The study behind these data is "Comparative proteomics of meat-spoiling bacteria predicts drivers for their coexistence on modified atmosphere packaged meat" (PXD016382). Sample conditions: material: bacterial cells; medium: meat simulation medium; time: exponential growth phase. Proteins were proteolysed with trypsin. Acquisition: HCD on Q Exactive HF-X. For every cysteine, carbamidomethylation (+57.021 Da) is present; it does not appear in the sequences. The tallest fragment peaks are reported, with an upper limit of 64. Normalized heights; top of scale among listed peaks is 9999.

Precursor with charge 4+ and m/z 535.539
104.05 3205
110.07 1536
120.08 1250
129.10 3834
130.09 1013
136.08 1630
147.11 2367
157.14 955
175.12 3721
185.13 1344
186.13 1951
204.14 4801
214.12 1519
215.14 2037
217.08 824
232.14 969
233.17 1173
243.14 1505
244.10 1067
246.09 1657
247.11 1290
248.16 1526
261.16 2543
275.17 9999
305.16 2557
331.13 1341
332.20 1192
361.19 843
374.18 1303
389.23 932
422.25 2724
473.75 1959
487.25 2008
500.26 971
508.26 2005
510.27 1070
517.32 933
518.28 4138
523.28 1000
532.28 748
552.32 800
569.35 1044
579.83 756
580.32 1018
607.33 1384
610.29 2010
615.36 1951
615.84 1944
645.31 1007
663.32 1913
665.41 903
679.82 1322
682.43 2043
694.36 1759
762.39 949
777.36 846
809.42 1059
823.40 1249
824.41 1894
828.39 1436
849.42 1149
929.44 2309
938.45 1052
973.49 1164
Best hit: LKNVNLVTDNVTNVDHDTK
Estimated probability: 90%
Molecular formula: C90H151N27O33
Calculated mass: 2138.0968 Da
Share of listed intensity explained: 19%
Bonds covered: 8 of 18
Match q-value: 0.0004
Protein match: NADH:ubiquinone reductase (non-electrogenic) (RAK27_12665, A0AAW9KBH1)
Interpreted peaks:
129.10  y1-18
147.11  y1
929.44  y8
682.43  b6
110.07  Imm-H
248.16  y2
828.39  y7
679.82  y12^2
569.35  b5
130.09  y1-17
500.26  y4
665.41  b6-17
552.32  b5-17
Looks chimeric with: MNESVFEGR (2+, m/z 534.75): y1 175.12, y2 232.14, b2 246.09, y3 361.19, y4 508.26, y5 607.33, y6 694.36, y7 823.40